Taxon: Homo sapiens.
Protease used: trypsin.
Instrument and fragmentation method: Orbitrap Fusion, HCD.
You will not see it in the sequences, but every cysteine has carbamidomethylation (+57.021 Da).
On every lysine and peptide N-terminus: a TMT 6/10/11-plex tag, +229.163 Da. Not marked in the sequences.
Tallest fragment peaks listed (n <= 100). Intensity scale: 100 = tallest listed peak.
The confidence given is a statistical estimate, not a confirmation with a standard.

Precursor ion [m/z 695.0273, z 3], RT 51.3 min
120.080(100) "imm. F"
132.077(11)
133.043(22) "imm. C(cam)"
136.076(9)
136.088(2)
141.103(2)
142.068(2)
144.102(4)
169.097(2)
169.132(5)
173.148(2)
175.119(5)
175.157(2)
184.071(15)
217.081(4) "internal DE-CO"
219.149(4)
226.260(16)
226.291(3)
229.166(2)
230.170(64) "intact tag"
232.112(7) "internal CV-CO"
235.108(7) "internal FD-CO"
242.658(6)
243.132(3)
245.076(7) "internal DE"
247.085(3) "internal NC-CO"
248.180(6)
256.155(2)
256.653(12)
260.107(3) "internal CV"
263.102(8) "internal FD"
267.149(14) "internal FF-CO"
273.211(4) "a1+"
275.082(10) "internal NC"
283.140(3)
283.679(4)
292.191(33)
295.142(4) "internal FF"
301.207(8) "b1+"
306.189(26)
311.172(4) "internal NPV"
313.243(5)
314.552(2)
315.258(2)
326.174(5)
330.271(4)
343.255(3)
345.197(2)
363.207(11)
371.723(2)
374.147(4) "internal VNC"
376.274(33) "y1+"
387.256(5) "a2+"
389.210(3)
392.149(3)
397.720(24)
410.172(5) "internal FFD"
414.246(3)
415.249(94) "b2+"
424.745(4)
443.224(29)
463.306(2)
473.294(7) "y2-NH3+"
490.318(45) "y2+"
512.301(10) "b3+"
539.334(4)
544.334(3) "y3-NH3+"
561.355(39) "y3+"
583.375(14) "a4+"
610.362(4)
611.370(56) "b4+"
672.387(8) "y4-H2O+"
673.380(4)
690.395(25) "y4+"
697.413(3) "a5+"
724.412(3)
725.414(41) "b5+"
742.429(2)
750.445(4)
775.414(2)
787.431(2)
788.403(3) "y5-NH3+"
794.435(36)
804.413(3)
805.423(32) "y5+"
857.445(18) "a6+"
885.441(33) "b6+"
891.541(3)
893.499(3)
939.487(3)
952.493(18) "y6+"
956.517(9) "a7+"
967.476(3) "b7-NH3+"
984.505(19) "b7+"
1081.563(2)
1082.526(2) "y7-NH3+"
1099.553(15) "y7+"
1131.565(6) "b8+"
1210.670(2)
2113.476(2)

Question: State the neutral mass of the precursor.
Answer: 2082.060 Da [(m/z − 1.00728) × 3].

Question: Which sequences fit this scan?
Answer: ANPVNCVFFDEANK
Probability: 0.99
Next best: nothing close

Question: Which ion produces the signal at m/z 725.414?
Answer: m/z 725.414 is assigned as b5+, that is, the first 5 residues (ANPVN), charge 1+.

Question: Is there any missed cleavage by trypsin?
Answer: None present.

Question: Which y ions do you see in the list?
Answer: y1, y2, y3, y4, y5, y6 and y7.

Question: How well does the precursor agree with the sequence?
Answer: The calculated m/z equals 695.0276; accordingly, the error equals -0.4 ppm.